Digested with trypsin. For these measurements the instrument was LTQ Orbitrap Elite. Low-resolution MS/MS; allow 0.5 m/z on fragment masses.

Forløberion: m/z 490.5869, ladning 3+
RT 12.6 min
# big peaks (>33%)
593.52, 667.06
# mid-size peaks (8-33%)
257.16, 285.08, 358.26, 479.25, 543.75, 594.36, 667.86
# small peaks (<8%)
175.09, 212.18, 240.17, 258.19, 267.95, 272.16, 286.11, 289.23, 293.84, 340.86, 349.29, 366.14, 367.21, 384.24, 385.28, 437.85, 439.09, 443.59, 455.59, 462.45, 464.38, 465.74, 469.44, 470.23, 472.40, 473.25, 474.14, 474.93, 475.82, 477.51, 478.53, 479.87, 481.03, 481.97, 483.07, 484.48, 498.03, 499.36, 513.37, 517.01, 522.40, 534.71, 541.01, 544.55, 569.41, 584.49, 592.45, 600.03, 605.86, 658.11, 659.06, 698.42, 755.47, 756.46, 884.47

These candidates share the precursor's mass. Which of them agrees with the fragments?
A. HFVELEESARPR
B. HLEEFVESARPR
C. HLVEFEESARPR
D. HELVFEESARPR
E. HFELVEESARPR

A
The counts of b and y ions that match are 16 for A, 10 for B, 11 for C, 11 for D and 12 for E.

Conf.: 99%
Interpreted peaks: 257.16 -> a(2) or b(4)^2, 272.16 -> y(2), 285.08 -> b(2), 293.84 -> y(5)^2, 349.29 -> y(6)-18^2, 358.26 -> y(6)^2, 366.14 -> b(3)-18, 479.25 -> y(8)^2, 543.75 -> y(9)^2, 593.52 -> y(10)^2, 600.03 -> b(10)^2, 667.06 -> y(11)^2, 755.47 -> b(6), 756.46 -> b(6)+i